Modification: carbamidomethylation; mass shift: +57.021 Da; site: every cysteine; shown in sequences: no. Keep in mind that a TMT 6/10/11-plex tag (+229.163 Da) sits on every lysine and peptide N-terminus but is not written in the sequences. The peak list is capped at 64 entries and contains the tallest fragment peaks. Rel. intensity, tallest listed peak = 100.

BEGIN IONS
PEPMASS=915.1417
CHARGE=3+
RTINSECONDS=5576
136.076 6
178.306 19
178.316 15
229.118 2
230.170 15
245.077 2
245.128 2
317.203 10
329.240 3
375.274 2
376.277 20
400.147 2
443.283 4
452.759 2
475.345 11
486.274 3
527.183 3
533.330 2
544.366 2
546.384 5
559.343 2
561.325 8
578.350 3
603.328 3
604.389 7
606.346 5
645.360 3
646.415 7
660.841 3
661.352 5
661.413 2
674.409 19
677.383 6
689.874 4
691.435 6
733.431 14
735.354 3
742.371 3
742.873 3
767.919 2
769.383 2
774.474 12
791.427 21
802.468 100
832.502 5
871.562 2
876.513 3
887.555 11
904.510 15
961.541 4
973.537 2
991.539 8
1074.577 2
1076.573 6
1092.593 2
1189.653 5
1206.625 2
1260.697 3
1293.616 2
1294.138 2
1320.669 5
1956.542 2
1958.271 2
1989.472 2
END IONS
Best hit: VNYANISTNNYALDEVEEVK (99%)
Modifications: only the fixed ones
Precursor mass error: -3.1 ppm
Intensity explained: 39%
Bonds covered: 19 of 19
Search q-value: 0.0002
Precursor neutral mass: 2742.403 Da
Peak labels: immonium Y 136.076; intact tag 230.170; b1 329.240; y1 376.277; b2 443.283; y2 475.345; a3 578.350; y3 604.389; b3 606.346; b4 677.383; y4 733.431; b5 791.427; y5 832.502; a6 876.513; b6 904.510; y6 961.541; b7-H2O 973.537; b7 991.539; b8-H2O 1074.577; y7 1076.573; b8 1092.593; y8 1189.653; b9 1206.625; y9 1260.697; b10 1320.669

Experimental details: Source species: Arabidopsis thaliana. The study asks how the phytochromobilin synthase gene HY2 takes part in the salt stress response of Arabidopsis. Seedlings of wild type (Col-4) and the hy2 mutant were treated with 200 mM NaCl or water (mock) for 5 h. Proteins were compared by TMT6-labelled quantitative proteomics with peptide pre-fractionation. The sample: strain: Col-4; material: seedlings; genotype: wild type; medium: half-strength Murashige and Skoog, 1% sucrose, agar; fraction: 5. Cleavage enzyme: trypsin. The instrument was Orbitrap Fusion Lumos, and the fragmentation method was HCD.